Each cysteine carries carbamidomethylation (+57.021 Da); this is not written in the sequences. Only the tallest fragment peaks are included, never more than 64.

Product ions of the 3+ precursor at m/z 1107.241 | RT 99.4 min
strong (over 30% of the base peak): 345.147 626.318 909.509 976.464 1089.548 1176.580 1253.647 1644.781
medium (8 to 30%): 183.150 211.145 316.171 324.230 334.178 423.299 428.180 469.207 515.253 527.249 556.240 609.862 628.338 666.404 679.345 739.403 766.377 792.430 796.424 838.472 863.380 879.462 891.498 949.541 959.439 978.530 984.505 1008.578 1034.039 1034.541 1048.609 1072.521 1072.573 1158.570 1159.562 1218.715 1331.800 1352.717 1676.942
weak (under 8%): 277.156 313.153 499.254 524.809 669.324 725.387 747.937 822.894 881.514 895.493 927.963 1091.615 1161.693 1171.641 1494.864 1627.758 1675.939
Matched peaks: 345.147 is y2+, 1253.647 is y11+, 1176.580 is b11+, 1089.548 is b10+, 626.318 is int PSQDVV, 976.464 is b9+, 1644.781 is b16+, 469.207 is int PANGE, 527.249 is int PSQDV, 324.230 is int PII, 428.180 is int PSQD, 1352.717 is y12+, 423.299 is int PIIV, 628.338 is y5+, 1159.562 is b11-NH3+, 1158.570 is b11-H2O+, 334.178 is int GLY, 959.439 is b9-NH3+, 316.171 is b3+, 1676.942 is y15+ 13C, 863.380 is b8+, 515.253 is y4+, 1072.521 is b10-NH3+, 1627.758 is b16-NH3+, 1675.939 is y15+, 313.153 is int PSQ
Best candidate: ALMMSTNNILSPANGEPIIVPSQDVVLGLYY
Confidence in the match: 90%
Modifications: none; Elemental formula: C149H239N35O46S2; Explained intensity: 56%; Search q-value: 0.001; Precursor neutral mass: 3318.701 Da; Residues whose order the peaks leave open: A1-M3, M4-N8, P12-E16, P17-I19, P21-V26, G28-L29

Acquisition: The sample is from Escherichia coli. The peptides come from proteins digested with trypsin. The instrument in this experiment was Orbitrap Fusion Lumos; ions were fragmented by HCD.